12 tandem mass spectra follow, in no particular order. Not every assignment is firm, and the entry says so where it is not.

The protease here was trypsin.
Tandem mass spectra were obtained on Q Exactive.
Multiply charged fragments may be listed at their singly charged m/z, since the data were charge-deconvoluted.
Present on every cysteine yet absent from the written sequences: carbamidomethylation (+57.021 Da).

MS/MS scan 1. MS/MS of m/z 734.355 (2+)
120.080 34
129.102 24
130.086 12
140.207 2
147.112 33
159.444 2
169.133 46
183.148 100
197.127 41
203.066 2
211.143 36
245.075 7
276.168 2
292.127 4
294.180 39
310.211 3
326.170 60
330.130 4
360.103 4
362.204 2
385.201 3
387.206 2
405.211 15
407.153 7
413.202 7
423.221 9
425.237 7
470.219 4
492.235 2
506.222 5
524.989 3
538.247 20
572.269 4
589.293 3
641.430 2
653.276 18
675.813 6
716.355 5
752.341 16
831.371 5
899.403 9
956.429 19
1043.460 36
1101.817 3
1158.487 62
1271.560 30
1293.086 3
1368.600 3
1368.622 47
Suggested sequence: unknown
Measured neutral mass: 1466.695 Da

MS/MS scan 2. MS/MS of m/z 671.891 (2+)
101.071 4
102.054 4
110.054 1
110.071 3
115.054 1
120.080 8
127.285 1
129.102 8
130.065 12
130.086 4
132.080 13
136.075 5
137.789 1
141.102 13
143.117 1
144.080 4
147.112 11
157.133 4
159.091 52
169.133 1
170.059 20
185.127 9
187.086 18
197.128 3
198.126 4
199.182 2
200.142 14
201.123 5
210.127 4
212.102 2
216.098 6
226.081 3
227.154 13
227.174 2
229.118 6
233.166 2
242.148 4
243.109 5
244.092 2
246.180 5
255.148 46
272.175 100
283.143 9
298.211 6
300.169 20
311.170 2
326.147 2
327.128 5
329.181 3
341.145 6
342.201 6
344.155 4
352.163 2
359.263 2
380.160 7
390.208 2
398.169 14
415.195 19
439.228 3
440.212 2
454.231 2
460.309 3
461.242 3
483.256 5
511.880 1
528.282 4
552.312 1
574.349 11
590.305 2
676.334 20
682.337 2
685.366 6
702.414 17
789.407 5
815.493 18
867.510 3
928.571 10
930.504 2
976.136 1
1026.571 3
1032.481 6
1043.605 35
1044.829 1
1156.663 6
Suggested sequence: unknown
Measured neutral mass: 1341.767 Da

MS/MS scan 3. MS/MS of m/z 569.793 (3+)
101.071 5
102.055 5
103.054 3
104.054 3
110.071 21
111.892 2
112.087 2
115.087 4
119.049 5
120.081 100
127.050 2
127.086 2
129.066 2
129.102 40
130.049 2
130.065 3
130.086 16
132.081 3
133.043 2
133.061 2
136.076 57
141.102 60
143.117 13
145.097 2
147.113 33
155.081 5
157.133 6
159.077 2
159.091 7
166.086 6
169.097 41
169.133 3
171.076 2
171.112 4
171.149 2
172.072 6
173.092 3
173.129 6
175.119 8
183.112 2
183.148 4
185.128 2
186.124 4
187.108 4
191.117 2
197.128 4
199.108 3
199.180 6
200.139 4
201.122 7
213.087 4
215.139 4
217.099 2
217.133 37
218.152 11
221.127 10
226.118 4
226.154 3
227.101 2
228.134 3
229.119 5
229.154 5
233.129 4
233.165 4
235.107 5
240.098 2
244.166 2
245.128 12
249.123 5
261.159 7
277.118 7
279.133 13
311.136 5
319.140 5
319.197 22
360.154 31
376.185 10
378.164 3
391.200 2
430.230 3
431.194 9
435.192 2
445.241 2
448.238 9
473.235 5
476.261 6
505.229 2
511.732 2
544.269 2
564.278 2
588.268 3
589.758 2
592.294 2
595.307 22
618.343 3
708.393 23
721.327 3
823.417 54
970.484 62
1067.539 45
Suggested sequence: unidentified
Measured neutral mass: 1706.357 Da

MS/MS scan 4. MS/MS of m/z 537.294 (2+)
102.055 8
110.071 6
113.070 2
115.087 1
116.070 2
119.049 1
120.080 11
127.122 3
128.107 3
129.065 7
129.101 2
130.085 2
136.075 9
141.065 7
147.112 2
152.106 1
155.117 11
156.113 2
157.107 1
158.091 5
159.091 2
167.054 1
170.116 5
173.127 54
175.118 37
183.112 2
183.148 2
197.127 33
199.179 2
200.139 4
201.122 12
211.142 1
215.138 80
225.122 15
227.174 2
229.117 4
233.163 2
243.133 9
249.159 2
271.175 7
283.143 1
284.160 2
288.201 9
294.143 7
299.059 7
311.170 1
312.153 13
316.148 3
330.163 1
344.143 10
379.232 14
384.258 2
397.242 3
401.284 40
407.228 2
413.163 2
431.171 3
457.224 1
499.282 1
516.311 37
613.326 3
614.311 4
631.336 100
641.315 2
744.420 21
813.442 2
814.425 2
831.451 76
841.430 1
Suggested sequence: ELSIDDLLR
Chance of being right: 0.99
Other contenders: none found
Formula: C46H80N12O17
Backbone bonds with an ion: 7 of 8
Measured neutral mass: 1072.573 Da
Identified fragments: a1 102.055; y1-H2O 157.107; y1-NH3 158.091; internal-LS-CO 173.127; y1 175.118; internal-LS-H2O 183.112; internal-LL-CO 199.179; internal-LS 201.122; a2 215.138; b2-H2O 225.122; internal-LL 227.174; internal-ID 229.117; b2 243.133; y2-NH3 271.175; y2 288.201; b3-H2O 312.153; internal-SID 316.148; b3 330.163; internal-IDD 344.143; y3-NH3 384.258; y3 401.284; y7-H2O(2+) 407.228; internal-SIDD 431.171; internal-IDDL 457.224; y4-NH3 499.282; y4 516.311; y5-H2O 613.326; y5-NH3 614.311; y5 631.336; y6 744.420; y7-H2O 813.442; y7-NH3 814.425; y7 831.451

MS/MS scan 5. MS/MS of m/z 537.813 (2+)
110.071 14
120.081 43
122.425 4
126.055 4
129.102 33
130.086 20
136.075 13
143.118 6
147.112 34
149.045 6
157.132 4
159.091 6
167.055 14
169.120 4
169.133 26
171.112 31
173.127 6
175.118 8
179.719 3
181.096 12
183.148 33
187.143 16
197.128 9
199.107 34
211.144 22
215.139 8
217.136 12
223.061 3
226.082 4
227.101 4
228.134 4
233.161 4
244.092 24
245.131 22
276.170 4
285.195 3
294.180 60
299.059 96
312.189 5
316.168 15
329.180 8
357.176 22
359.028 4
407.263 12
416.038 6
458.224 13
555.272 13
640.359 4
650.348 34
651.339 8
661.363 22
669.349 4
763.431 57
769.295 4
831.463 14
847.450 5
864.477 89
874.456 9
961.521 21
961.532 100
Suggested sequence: IPTLEIFNK
Chance of being right: 0.85
Other contenders: something else, 0.15
Formula: C51H83N11O14
Backbone bonds with an ion: 5 of 8
Measured neutral mass: 1073.611 Da
Identified fragments: immonium F 120.081; y1-H2O 129.102; y1-NH3 130.086; y1 147.112; internal-PT-CO 171.112; internal-PT-H2O 181.096; a2 183.148; internal-TL-CO 187.143; internal-TL-H2O 197.128; internal-PT 199.107; b2 211.144; internal-TL 215.139; b3-H2O 294.180; b3 312.189; b4-H2O 407.263; y5 650.348; y6 763.431; y7-NH3 847.450; y7 864.477; y8 961.532

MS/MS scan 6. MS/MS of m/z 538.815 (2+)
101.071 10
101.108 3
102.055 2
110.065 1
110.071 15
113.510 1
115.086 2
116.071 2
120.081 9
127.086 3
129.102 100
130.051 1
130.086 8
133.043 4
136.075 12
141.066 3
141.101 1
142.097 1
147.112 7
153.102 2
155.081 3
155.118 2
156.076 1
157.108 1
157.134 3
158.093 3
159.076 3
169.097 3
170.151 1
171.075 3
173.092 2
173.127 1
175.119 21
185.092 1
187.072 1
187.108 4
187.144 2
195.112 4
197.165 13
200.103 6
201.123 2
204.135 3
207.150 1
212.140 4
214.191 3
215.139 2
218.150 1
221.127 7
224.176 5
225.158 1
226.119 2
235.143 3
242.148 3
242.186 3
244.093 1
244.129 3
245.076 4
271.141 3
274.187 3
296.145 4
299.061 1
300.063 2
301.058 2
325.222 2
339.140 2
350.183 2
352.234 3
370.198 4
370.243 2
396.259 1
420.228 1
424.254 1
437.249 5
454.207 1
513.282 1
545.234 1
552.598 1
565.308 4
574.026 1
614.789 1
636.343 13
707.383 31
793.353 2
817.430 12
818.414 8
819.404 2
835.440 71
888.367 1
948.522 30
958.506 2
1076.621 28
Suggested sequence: KIQAAQYVR
Chance of being right: 0.99
Other contenders: none found
Formula: C48H81N15O13
Backbone bonds with an ion: 8 of 8
Measured neutral mass: 1075.615 Da
Identified fragments: immonium Q 101.071; a1 101.108; immonium Y 136.075; y1-H2O 157.108; y1-NH3 158.093; y1 175.119; b4-H2O(2+) 212.140; a2 214.191; b2-H2O 224.176; b2-NH3 225.158; b2 242.186; internal-QAA 271.141; y2 274.187; b3-H2O 352.234; b3 370.243; y3-NH3 420.228; b4-NH3 424.254; y3 437.249; y4 565.308; y5 636.343; y6 707.383; y7-NH3 818.414; y7 835.440; y8 948.522; parent 1076.621

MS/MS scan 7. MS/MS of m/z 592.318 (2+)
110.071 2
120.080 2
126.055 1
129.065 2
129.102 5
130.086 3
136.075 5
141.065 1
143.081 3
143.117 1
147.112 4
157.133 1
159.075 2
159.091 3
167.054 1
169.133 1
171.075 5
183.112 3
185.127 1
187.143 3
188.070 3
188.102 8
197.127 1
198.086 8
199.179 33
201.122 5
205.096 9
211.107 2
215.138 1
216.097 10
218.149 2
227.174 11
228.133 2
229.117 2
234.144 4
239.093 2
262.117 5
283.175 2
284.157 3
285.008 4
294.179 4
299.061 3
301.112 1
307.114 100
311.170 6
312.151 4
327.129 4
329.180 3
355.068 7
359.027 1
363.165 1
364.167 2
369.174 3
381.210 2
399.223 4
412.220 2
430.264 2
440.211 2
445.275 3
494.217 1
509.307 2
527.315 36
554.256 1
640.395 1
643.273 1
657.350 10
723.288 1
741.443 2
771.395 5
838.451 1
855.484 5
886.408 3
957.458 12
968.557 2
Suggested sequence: LIADNPDNLAK
Chance of being right: 0.80
Other contenders: something else, 0.20
Measured neutral mass: 1182.621 Da
Identified fragments: y1-H2O 129.102; y1-NH3 130.086; y1 147.112; a2 199.179; y2-NH3 201.122; y2 218.149; b2 227.174; internal-ADN 301.112; internal-DNP 327.129; y6(2+) 329.180; internal-PDNL 440.211; y4 445.275; y6 657.350; y7 771.395; y9 957.458

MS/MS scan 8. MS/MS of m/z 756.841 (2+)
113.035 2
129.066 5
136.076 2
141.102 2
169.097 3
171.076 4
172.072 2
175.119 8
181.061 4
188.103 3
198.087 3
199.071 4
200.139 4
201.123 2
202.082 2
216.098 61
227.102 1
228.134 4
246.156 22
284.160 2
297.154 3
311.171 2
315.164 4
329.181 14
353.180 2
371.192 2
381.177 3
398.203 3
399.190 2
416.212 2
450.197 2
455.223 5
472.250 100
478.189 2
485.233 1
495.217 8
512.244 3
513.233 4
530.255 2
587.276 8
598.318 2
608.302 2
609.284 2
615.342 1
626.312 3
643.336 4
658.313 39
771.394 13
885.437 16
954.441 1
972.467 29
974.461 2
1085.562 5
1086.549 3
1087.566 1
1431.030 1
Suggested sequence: QSLSQNSDEYWR
Chance of being right: 0.45
Other contenders: something else, 0.55
Measured neutral mass: 1511.667 Da
Identified fragments: immonium Y 136.076; y1 175.119; a2 188.103; b2-H2O 198.087; b2-NH3 199.071; b2 216.098; b3-H2O 311.171; b3 329.181; b4-H2O 398.203; b4-NH3 399.190; b4 416.212; b6 658.313

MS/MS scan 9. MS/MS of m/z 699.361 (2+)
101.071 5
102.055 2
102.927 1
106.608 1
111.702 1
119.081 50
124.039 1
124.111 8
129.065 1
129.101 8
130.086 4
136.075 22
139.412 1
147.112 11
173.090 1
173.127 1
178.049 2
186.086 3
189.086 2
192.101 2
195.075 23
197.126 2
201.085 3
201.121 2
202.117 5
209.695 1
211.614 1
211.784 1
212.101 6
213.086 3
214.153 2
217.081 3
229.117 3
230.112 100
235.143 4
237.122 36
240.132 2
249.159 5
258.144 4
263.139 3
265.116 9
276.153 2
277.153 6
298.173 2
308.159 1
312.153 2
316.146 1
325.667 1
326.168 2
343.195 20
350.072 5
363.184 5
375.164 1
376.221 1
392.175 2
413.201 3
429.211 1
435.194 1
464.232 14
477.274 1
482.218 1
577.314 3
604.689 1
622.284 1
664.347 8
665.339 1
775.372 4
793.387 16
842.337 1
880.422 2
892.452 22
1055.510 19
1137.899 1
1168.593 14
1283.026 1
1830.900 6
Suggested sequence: no confident match
Measured neutral mass: 1396.707 Da

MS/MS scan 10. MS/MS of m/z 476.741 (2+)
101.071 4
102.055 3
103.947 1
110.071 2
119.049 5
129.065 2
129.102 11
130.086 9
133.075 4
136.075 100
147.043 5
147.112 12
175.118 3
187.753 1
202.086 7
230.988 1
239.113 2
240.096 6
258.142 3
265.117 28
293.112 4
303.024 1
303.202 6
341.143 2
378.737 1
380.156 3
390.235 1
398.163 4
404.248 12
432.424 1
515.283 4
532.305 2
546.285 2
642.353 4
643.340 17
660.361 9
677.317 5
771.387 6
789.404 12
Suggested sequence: YEQQTGVK
Chance of being right: 0.98
Other contenders: none found
Formula: C41H65N11O15
Backbone bonds with an ion: 6 of 7
Measured neutral mass: 951.467 Da
Identified fragments: immonium Q 101.071; immonium E 102.055; y1-H2O 129.102; y1-NH3 130.086; immonium Y 136.075; y1 147.112; y5-NH3(2+) 258.142; a2 265.117; b2 293.112; y3 303.202; y4 404.248; y5-NH3 515.283; y5 532.305; y6-H2O 642.353; y6-NH3 643.340; y6 660.361; y7-H2O 771.387; y7 789.404

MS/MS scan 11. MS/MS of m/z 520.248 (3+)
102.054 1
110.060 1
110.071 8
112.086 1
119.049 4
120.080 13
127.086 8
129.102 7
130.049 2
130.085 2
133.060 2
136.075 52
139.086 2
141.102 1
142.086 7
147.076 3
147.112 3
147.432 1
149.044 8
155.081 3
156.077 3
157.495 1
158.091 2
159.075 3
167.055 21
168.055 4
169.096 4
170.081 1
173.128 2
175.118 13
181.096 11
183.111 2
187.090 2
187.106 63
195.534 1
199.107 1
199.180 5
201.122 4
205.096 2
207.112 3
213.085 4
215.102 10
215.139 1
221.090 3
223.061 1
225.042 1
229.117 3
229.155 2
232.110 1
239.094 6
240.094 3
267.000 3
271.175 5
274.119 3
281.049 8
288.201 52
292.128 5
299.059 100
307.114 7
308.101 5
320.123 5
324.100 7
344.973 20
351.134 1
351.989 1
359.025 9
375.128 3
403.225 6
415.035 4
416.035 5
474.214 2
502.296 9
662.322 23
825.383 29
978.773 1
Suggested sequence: unknown
Measured neutral mass: 1557.722 Da

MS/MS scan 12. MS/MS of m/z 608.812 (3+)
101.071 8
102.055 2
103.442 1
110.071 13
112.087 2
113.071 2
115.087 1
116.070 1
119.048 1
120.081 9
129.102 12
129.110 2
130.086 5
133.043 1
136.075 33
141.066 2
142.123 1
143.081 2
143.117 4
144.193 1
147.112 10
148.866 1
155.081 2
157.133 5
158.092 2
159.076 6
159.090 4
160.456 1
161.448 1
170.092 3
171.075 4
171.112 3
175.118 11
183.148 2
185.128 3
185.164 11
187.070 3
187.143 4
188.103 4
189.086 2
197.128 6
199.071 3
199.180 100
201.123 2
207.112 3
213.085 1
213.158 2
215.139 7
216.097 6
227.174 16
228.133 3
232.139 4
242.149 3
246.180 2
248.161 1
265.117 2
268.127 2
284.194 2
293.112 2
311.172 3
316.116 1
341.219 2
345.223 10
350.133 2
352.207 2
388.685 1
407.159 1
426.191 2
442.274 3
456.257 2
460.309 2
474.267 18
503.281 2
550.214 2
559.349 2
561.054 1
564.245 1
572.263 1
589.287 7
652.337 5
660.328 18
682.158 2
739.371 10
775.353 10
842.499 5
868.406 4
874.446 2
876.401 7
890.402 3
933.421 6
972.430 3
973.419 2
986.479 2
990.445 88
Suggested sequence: no confident match
Measured neutral mass: 1823.414 Da